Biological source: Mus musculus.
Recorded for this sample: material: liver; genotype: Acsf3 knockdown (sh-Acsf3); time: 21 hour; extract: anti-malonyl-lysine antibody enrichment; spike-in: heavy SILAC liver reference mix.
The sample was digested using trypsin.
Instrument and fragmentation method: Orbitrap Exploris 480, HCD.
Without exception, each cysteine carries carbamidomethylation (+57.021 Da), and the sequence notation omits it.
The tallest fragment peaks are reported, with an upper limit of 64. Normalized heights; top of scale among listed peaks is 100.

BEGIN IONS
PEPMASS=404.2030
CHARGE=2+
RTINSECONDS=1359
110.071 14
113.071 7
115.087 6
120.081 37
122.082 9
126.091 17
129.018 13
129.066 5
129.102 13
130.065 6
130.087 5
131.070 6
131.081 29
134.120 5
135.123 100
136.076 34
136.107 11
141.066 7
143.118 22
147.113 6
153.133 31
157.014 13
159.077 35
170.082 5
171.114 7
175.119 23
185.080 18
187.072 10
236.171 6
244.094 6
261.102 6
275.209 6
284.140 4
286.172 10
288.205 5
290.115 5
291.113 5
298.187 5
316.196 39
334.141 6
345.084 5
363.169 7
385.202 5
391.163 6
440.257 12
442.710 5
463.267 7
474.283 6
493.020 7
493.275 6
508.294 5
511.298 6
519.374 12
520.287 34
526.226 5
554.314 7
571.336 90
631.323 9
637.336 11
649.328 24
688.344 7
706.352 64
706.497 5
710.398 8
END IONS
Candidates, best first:
1) TGEGFYK[+6.0201] | very high, 99%
Modifications: a heavy SILAC label on K7
Molecular formula: C31[13C]6H52N8O12
Taxon: Mus musculus
Assignments:
m/z 153.133: y1
m/z 316.196: y2
m/z 463.267: y3
m/z 520.287: y4
m/z 649.328: y5
m/z 706.352: y6
m/z 159.077: b2
m/z 135.123: y1-H2O
m/z 136.107: y1-NH3
m/z 298.187: y2-H2O
m/z 631.323: y5-H2O
m/z 688.344: y6-H2O
m/z 141.066: b2-H2O
m/z 131.081: a2
m/z 244.094: int(GEG)
m/z 334.141: int(EGF)
m/z 391.163: int(GEGF)
m/z 120.081: imm(F)
m/z 136.076: imm(Y)